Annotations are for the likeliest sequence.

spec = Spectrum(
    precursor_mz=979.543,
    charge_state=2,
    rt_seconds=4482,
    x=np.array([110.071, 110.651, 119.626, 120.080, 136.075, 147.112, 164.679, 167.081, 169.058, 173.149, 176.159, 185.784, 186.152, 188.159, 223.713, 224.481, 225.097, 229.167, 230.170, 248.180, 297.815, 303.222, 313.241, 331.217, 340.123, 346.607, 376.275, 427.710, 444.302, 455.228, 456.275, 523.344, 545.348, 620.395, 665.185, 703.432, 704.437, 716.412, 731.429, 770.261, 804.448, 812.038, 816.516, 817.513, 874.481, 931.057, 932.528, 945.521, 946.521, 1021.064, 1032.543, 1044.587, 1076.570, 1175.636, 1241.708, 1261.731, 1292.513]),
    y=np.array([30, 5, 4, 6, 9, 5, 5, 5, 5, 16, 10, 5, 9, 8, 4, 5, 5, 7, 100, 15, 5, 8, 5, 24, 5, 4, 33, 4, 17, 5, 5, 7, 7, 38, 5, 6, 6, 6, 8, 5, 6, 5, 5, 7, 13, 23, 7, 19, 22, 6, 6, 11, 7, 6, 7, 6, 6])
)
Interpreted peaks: {"230.170": "cleaved tag", "620.395": "y3", "376.275": "y1", "331.217": "b1", "946.521": "b8 13C", "945.521": "b8", "444.302": "b2", "874.481": "b7", "1044.587": "b9", "303.222": "a1", "545.348": "b3", "523.344": "y2", "716.412": "b5", "120.080": "F immonium", "703.432": "y4-H3PO4", "816.516": "y5-H3PO4"}
Ranked matches: {"[TMT6plex]-TITGNSAAVIT[Phospho]PFK[TMT6plex]": "99%"}
Theoretical neutral mass: 1957.0691 Da
Backbone bonds with an ion: 10 of 13
Species: Homo sapiens
Neutral mass: 1957.071 Da
Residues whose order the peaks leave open: G4-N5, S6-A7, I10-T11

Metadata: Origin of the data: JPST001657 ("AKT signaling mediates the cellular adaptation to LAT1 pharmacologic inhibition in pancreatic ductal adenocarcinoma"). Sample organism: Homo sapiens. The sample was digested using trypsin. The spectra were recorded on Q Exactive.